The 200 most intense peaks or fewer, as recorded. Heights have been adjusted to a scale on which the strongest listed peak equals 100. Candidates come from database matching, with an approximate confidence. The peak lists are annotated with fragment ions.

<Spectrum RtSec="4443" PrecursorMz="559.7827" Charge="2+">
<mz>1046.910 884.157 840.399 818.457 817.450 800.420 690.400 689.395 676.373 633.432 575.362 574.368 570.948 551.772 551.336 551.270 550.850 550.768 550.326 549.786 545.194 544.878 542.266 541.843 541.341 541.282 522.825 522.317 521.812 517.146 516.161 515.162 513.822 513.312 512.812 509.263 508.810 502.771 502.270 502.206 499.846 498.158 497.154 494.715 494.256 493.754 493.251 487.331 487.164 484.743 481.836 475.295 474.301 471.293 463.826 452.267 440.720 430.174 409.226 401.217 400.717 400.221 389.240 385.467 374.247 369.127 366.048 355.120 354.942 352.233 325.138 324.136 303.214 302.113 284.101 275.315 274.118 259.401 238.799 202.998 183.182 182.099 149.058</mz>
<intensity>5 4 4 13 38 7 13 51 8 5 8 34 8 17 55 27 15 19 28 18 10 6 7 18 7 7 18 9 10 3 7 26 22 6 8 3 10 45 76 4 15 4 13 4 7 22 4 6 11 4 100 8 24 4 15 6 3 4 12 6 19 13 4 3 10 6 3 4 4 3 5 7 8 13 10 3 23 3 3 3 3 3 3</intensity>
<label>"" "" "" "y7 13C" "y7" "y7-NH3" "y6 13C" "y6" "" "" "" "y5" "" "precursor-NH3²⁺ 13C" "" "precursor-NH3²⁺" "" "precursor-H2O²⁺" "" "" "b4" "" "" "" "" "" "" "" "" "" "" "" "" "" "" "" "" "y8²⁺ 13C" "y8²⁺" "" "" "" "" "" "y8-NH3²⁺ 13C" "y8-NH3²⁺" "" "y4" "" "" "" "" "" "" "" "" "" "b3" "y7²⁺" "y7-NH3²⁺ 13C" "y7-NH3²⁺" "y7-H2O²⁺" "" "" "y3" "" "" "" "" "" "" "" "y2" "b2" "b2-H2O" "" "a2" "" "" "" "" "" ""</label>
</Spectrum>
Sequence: DWQDSLAKR - 99%
Modified residues: none; Monoisotopic mass: 1117.5516 Da; Precursor mass error: -0.7 ppm; Bonds covered: 7 of 8; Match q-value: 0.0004; Neutral mass: 1117.551 Da; Stretches of unproven order: K8-R9

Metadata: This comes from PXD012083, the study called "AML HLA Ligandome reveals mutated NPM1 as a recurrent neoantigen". The sample comes from Homo sapiens. Sample conditions: material: peripheral blood mononuclear cells; clinical group: acute myeloid leukemia; extract: HLA-bound peptides (immunoprecipitation). No digest: the peptides were measured without adding a protease. Fragmentation mode: CID.